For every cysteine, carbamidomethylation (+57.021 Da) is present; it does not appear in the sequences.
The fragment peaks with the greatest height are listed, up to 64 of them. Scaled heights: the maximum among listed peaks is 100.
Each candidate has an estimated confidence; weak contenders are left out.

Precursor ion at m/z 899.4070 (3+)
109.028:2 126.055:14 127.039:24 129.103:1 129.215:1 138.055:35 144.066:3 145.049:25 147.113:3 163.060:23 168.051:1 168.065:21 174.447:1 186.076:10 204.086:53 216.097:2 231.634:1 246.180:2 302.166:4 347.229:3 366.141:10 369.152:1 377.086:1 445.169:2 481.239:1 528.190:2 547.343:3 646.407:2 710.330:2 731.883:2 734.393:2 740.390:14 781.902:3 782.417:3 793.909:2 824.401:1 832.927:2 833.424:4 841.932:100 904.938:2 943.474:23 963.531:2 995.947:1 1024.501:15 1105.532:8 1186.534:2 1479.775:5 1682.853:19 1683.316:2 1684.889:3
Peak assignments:
y1-H2O+ 129.103
HexNAc fragment oxonium 138.055
HexNAc fragment oxonium 144.066
y1+ 147.113
HexNAc-2H2O oxonium 168.065
HexNAc-H2O oxonium 186.076
HexNAc oxonium 204.086
b2+ 216.097
y2+ 246.180
y3+ 347.229
HexHexNAc oxonium 366.141
b4+ 445.169
Hex2HexNAc oxonium 528.190
y5+ 547.343
y6+ 646.407
Y0++ 740.390
Y1++ 841.932
Y2++ 943.474
Y3++ 1024.501
Y4++ 1105.532
Y5++ 1186.534
Y0+ 1479.775
Y1+ 1682.853
ID: SQNDKFN[Glycan:HexNAc2Hex5]VSLTVK (probable, 90%)
Modified residues: an N-glycan of composition HexNAc2Hex5 on N7; Formula: C110H182N20O57; Protein match: Integrin alpha-1 (Itga1, Q3V3R4)

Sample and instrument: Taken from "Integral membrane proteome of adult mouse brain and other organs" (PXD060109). The sample under study is from Mus musculus. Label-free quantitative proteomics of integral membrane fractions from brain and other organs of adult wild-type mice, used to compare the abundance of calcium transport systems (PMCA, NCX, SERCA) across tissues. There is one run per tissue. Sample conditions: genotype: wild type; material: lung; extract: integral membrane fraction (carbonate-extracted); time: adult. Protein cleavage by trypsin.